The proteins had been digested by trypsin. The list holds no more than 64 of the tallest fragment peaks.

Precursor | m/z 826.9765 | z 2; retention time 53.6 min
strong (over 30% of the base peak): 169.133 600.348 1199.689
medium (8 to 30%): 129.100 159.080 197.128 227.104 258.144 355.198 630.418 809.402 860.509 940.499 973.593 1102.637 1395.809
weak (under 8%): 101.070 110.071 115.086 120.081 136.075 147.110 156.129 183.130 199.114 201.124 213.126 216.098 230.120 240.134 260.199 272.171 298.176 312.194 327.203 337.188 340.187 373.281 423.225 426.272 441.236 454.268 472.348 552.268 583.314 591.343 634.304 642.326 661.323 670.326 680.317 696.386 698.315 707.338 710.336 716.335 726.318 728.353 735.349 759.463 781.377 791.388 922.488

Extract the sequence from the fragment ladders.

From precursor m/z 826.9765 and charge 2+, the neutral mass comes to 1651.938 Da.

y ions read from the C-terminal end; the starting point is water plus a proton (19.018):
y1 147.110: +128.092 = K
y2 260.199: +113.089 = L/I
y3 373.281: +113.082 = L/I
y4 472.348: +99.067 = V
y6 630.418: +158.070 = maybe A + S, or G + T; order not shown
y7 759.463: +129.045 = E
y8 860.509: +101.046 = T
y9 973.593: +113.084 = L/I
y10 1102.637: +129.044 = E
y11 1199.689: +97.052 = P
y13 1395.809: +196.120 = maybe P + V; order not shown
From the final y ion to the whole peptide (MH+): 257.14 = maybe E + K, or R + T; order not shown

b series from the N-terminal end, starting value H+ (1.007):
b2 159.080: +158.073 = maybe A + S, or G + T; order not shown
b3 258.144: +99.064 = V
b4 355.198: +97.054 = P
b5 454.268: +99.070 = V

Sequence with mass gaps: (158.073 Da)VPVPELTE(158.070 Da)VLLK. Mass does not tell L from I, so L stands for either.

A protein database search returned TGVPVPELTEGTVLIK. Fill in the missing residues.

158.073: TG, 158.069 by calculation
158.070: GT, 158.069 by calculation
Total: 1651.940 Da calculated, 1651.938 Da from the precursor.

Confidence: 0.99
Peak annotations: 147.11 = y1 | 159.08 = b2 | 169.13 = int(VP-CO) | 197.13 = int(VP) | 201.12 = int(TV) | 227.10 = int(PE) | 240.13 = b3-H2O | 258.14 = b3 | 260.20 = y2 | 327.20 = a4 | 337.19 = b4-H2O | 340.19 = int(PEL) | 355.20 = b4 | 373.28 = y3 | 423.23 = int(PVPE) | 426.27 = a5 | 441.24 = int(PELT) | 454.27 = b5 | 472.35 = y4 | 591.34 = y11-H2O^2 | 600.35 = y11^2 | 630.42 = y6 | 759.46 = y7 | 860.51 = y8 | 973.59 = y9 | 1102.64 = y10 | 1199.69 = y11 | 1395.81 = y13